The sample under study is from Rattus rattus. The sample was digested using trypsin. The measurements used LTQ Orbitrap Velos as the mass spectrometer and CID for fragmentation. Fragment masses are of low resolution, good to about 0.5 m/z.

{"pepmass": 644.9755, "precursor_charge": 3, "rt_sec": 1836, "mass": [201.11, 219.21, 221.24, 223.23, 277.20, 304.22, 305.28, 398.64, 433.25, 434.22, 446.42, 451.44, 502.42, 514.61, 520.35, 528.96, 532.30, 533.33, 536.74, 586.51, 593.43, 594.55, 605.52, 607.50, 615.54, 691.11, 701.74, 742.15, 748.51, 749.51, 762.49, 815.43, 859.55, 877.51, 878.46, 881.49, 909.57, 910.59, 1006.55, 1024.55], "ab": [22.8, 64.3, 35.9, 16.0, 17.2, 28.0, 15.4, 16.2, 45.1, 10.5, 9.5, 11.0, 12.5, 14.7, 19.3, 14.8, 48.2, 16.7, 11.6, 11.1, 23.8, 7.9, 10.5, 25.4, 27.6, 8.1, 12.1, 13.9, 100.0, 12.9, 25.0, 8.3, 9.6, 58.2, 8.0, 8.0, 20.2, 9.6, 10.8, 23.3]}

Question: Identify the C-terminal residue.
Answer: Arginine (R)

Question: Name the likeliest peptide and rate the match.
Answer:
#1 [+42.0106]-ASK[+304.2054]EM[+15.9949]FEDTVEER (0.99)

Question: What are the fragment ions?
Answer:
m/z 201.11: b2
m/z 304.22: y2
m/z 433.25: y3
m/z 434.22: y3 13C
m/z 528.96: b6(2+)
m/z 532.30: y4
m/z 533.33: y4 13C
m/z 586.51: y9(2+)
m/z 593.43: b7(2+)
m/z 605.52: a3
m/z 607.50: y12(3+)
m/z 701.74: b9(2+)
m/z 742.15: b10-H2O(2+)
m/z 748.51: y6
m/z 749.51: y6 13C
m/z 762.49: b4
m/z 815.43: b11(2+)
m/z 877.51: y7
m/z 878.46: y7 13C
m/z 881.49: a5
m/z 909.57: b5
m/z 1024.55: y8

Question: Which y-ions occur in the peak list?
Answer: y2, y3, y4, y6, y7, y8, y9 and y12.